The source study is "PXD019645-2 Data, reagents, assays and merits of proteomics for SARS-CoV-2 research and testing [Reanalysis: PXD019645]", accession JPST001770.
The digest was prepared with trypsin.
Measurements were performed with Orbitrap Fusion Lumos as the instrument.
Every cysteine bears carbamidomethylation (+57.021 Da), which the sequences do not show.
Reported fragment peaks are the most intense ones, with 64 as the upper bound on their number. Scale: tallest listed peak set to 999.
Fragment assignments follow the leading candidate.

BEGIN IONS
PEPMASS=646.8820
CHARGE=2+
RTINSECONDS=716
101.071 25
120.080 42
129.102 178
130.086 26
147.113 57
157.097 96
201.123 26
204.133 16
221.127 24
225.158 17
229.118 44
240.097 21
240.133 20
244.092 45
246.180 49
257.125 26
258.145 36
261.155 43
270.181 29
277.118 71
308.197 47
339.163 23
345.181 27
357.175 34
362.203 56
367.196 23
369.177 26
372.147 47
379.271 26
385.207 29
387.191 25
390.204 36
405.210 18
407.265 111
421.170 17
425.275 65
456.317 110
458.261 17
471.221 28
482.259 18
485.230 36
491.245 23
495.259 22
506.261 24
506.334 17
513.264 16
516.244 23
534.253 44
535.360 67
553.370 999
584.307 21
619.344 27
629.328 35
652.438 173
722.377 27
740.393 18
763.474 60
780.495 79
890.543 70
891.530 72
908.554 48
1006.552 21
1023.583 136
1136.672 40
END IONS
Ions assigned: 147.113 [y(1) +K]; 246.180 [y(2) +V]; 456.317 [y(4) +PL]; 553.370 [y(5) +P]; 652.438 [y(6) +V]; 780.495 [y(7) +Q]; 908.554 [y(8) +Q]; 1023.583 [y(9) +D]; 1136.672 [y(10) +L]; 157.097 [b(2) +GV]; 270.181 [b(3) +L]; 385.207 [b(4) +D]; 513.264 [b(5) +Q]; 740.393 [b(7) +QV]; 130.086 [y(1)-NH3]; 763.474 [y(7)-NH3]; 891.530 [y(8)-NH3]; 1006.552 [y(9)-NH3]; 367.196 [b(4)-H2O]; 495.259 [b(5)-H2O]; 722.377 [b(7)-H2O]; 129.102 [a(2)]; 201.123 [internal-LD-CO]; 229.118 [internal-LD]; 244.092 [internal-DQ]; 257.125 [internal-QQ]; 308.197 [internal-PPL]; 357.175 [internal-LDQ]; 407.265 [internal-VPPL]; 471.221 [internal-DQQV]; 101.071 [imm Q]
Top hit: GVLDQQVPPLVK
Conf.: 0.99
Not ruled out: -
Molecular formula: C59H101N15O17; Intensity explained: 71%; Measured neutral mass: 1291.749 Da; Residues whose order the peaks leave open: G1-V2, P9-L10